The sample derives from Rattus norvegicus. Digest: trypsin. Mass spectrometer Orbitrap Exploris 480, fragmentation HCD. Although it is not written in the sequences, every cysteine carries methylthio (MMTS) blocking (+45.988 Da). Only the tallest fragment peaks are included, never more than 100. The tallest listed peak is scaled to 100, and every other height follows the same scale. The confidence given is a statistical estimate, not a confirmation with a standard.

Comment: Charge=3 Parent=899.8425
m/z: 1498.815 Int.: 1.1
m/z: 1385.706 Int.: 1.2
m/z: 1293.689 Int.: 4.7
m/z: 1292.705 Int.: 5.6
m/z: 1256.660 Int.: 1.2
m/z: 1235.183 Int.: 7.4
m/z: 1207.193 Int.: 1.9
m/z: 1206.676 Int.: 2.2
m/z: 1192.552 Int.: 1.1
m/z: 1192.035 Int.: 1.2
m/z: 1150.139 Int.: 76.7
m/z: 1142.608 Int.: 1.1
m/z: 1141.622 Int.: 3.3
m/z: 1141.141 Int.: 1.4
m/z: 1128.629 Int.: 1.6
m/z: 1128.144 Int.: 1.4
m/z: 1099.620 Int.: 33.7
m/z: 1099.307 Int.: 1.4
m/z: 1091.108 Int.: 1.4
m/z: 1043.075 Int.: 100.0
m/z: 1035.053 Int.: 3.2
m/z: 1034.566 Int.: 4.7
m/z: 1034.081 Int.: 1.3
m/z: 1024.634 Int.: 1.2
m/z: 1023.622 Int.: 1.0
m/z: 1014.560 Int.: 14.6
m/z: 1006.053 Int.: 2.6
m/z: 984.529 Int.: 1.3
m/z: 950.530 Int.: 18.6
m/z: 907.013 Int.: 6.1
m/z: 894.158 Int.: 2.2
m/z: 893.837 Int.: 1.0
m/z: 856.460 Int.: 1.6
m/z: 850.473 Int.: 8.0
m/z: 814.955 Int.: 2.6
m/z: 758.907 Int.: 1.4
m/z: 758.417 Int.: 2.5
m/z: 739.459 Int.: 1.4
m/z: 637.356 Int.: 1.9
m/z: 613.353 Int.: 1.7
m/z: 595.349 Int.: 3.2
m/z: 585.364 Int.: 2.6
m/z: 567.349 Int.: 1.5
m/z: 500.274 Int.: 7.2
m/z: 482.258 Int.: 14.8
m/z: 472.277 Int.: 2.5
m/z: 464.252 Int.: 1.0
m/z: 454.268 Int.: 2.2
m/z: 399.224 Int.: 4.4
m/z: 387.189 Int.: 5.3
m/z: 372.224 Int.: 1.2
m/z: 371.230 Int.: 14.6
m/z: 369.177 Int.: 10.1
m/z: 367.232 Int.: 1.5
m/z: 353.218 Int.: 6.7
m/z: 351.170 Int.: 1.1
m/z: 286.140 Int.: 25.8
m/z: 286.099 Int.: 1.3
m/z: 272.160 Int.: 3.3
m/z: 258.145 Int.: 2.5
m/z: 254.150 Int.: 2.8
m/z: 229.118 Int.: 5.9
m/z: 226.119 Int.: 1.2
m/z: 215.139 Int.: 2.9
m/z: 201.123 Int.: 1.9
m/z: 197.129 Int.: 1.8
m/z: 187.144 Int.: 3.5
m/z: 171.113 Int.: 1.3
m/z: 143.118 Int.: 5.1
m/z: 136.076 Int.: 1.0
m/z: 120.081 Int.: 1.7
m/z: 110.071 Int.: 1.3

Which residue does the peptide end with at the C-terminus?
Arginine [R].

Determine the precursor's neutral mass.
Neutral mass: 2696.506 Da; formula: (m/z − 1.00728) × 3.

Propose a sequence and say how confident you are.
IDGITIGQSLAILEYLEETRPIPR (fairly high, 90%)

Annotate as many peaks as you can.
y18^2 1043.075
y20^2 1150.139
y19^2 1099.620
b3 286.140
y16^2 950.530
b5-H2O 482.258
y17^2 1014.560
a4 371.230
y14^2 850.473
y22^2 1235.183
b5 500.274
y15^2 907.013
b2 229.118
y23^2 1292.705
DGIT internal 387.189
GI-CO internal 143.118
y18-NH3^2 1034.566
b4 399.224
IT-CO internal 187.144
GIT internal 272.160
y20-NH3^2 1141.622
b6-H2O 595.349
IT internal 215.139
GIT-H2O internal 254.150
y13^2 814.955
a6 585.364
y17-NH3^2 1006.053
a3 258.145
y12^2 758.417
a5 472.277
y21^2 1206.676
parent-NH3^3 894.158
y10^2 637.356
a2 201.123
IT-H2O internal 197.129
b6 613.353
y20-H2O^2 1141.141
y6 739.459
y19-NH3^2 1091.108
GI internal 171.113
y10-NH3 1256.660
y11-NH3 1385.706
immonium Y 136.076
parent-H2O^3 893.837

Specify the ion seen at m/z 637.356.
At m/z 637.356 the ion is y10^2, which denotes the last 10 residues (YLEETRPIPR), charge 2+.